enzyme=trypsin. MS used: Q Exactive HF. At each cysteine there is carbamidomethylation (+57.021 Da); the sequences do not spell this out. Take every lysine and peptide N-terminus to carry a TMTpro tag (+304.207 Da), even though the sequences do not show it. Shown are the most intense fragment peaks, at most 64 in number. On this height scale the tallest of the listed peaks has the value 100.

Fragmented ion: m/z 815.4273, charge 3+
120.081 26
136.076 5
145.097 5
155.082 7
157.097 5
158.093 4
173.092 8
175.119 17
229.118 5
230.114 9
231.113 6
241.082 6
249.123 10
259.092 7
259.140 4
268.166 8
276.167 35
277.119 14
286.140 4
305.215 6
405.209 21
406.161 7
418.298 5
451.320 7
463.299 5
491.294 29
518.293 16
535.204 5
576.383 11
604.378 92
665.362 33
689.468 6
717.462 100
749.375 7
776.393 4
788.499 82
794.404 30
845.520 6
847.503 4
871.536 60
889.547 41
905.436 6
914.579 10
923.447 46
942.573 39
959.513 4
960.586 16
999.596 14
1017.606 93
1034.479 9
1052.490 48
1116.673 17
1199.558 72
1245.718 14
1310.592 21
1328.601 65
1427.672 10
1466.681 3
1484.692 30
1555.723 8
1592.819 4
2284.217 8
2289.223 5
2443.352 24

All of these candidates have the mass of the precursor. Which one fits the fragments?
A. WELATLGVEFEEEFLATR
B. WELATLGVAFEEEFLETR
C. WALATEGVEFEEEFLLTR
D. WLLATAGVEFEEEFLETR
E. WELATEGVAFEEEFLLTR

D; WLLATAGVEFEEEFLETR. Matched b and y fragment ions: 3 for A, 11 for B, 4 for C, 22 for D and 3 for E.

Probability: 0.99
Peak identities:
120.081	Imm-F
145.097	int. AT-CO
155.082	int. AT-H2O
157.097	int. GV
158.093	y1-NH3
173.092	int. AT
175.119	y1
229.118	int. VE
230.114	int. TAG
241.082	int. EE-H2O
249.123	int. EF-CO
259.092	int. EE
259.140	y2-NH3
276.167	y2
277.119	int. EF
286.140	int. GVE
305.215	tag ion
405.209	y3
406.161	int. EFE
463.299	a1
491.294	b1
518.293	y4
535.204	int. EFEE
576.383	a2
604.378	b2
665.362	y5
689.468	a3
717.462	b3
776.393	y6-H2O
788.499	b4
794.404	y6
871.536	b5-H2O
889.547	b5
905.436	y7-H2O
923.447	y7
942.573	b6-H2O
960.586	b6
999.596	b7-H2O
1017.606	b7
1034.479	y8-H2O
1052.490	y8
1116.673	b8
1199.558	y9
1245.718	b9
1310.592	y10-H2O
1328.601	y10
1427.672	y11
1466.681	y12-H2O
1484.692	y12
1555.723	y13